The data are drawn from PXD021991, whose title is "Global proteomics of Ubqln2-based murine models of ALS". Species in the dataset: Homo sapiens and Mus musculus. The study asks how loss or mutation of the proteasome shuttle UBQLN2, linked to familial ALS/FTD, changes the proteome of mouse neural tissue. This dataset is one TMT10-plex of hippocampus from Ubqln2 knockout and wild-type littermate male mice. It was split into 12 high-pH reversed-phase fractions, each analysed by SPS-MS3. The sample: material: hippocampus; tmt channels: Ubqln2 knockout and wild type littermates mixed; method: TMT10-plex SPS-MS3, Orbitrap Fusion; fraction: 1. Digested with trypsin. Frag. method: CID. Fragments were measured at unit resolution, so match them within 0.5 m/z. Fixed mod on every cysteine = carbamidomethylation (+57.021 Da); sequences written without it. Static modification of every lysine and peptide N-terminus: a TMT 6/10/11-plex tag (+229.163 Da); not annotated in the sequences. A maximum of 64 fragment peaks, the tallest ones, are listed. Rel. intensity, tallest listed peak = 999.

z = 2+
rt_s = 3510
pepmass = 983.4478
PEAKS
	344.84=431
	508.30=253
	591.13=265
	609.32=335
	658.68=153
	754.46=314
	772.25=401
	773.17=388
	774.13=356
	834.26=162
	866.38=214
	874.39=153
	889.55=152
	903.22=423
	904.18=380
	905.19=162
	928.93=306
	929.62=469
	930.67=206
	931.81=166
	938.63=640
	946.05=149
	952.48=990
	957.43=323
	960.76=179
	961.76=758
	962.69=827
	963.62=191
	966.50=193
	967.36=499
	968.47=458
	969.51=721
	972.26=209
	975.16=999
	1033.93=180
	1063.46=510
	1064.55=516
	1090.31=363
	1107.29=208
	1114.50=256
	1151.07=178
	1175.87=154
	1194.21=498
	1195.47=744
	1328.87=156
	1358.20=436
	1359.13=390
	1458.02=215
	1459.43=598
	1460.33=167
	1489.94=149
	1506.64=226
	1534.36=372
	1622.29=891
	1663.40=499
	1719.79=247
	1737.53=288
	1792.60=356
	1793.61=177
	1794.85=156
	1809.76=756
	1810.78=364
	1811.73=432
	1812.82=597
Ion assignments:
y6: 834.26
y8: 1063.46
y9: 1194.21
b1: 344.84
b2: 508.30
b3: 609.32
b4: 772.25
b5: 903.22
b3-H2O: 591.13
b7-H2O: 1114.50
p-NH3^2+: 975.16
Top candidate: DYTYMTQCLQEER - secure
Theoretical neutral mass: 1964.8811 Da
Bonds covered: 6 of 12
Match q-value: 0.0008